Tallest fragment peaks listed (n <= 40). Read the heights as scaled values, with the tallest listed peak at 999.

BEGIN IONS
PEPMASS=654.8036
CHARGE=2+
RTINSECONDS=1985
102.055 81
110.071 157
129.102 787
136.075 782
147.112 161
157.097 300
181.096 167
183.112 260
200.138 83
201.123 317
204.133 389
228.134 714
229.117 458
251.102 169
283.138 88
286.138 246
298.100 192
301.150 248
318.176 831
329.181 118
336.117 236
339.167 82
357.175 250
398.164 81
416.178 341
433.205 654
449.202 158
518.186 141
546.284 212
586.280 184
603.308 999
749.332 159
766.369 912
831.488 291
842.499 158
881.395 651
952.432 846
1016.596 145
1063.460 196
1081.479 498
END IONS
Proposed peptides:
1. AGVEADYGLDNGK (confidence 99%)
Modifications: none
Elemental formula: C55H85N15O22
Theoretical neutral mass: 1307.5994 Da
Intensity explained: 85%
Bonds covered: 10 of 12
Fragment matches:
102.055 → imm(E)
129.102 → y1-H2O
136.075 → imm(Y)
147.112 → y1
157.097 → int. GV
200.138 → a3
201.123 → int. VE-CO
204.133 → y2
228.134 → b3
229.117 → int. VE
286.138 → int. GVE
301.150 → y3-NH3
318.176 → y3
329.181 → a4
336.117 → int. DYG
339.167 → b4-H2O
357.175 → b4
416.178 → y4-NH3
433.205 → y4
449.202 → int. DYGL
546.284 → y5
586.280 → y6-NH3
603.308 → y6
766.369 → y7
881.395 → y8
952.432 → y9
1063.460 → y10-H2O
1081.479 → y10

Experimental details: Proteolysis: trypsin. Spectra were recorded on Q Exactive HF using HCD fragmentation.